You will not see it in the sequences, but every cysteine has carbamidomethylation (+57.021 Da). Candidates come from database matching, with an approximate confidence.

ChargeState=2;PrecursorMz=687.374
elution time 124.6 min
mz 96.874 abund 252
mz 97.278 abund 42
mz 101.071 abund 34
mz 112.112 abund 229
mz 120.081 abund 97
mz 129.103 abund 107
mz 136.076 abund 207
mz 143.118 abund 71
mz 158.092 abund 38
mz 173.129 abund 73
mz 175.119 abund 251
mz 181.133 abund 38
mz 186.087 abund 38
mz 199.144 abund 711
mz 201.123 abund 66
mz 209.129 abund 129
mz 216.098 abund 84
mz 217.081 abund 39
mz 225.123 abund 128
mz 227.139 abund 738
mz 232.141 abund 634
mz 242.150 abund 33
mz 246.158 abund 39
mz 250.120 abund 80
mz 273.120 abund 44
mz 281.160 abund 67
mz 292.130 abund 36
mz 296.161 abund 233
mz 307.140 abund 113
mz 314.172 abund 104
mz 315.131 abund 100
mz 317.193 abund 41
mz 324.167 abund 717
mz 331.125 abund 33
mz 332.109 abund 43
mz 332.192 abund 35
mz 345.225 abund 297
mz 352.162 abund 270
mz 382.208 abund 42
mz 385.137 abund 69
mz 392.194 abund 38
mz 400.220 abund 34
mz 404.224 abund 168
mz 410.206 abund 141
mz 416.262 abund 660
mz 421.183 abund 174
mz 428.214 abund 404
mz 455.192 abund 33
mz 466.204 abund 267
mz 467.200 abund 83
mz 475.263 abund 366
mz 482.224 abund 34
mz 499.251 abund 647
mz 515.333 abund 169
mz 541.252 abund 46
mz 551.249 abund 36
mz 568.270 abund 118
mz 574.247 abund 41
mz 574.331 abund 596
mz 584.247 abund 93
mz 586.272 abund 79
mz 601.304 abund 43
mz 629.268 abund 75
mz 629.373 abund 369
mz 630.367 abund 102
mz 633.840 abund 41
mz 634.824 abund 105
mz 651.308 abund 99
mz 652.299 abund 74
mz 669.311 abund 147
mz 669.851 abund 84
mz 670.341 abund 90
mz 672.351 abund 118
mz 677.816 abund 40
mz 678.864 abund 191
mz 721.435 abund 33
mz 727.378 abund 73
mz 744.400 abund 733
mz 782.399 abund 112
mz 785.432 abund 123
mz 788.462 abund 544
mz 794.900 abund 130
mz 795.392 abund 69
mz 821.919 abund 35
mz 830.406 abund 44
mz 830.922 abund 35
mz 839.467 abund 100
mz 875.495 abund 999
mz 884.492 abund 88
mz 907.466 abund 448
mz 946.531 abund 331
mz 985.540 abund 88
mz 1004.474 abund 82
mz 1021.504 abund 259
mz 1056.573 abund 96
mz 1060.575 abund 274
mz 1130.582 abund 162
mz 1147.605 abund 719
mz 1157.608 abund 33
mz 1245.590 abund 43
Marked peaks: 112.112 a1+, 158.092 y1-NH3+, 175.119 y1+, 186.087 internal-NA, 199.144 a2+, 209.129 b2-H2O+, 227.139 b2+, 246.158 y2+, 273.120 internal-SNA, 296.161 b3-H2O+, 314.172 b3+, 317.193 y3+, 400.220 a4+, 404.224 y4+, 410.206 b4-H2O+, 428.214 b4+, 475.263 y5+, 482.224 b5-NH3+, 499.251 b5+, 568.270 b6-H2O+, 574.331 y6+, 678.864 precursor-NH3++, 782.399 b8-H2O+, 788.462 y8+, 875.495 y9+, 946.531 y10+, 1060.575 y11+, 1130.582 y12-NH3+, 1147.605 y12+
Top candidate: (+26)-ISSNASTIVASAAR
Estimated confidence: high, 85%
Alternatives: n/a
Monoisotopic mass: 1372.7310 Da
Intensity explained: 47%
Bond coverage: 11 of 13
Order not shown by the fragments: I1-S2, T7-I8

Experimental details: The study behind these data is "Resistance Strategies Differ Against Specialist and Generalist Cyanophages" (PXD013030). Experimental condition: organism: Synechococcus; treatment: cyanophage infection. Digestion protease: trypsin. The instrument was Q Exactive, and the fragmentation method was HCD.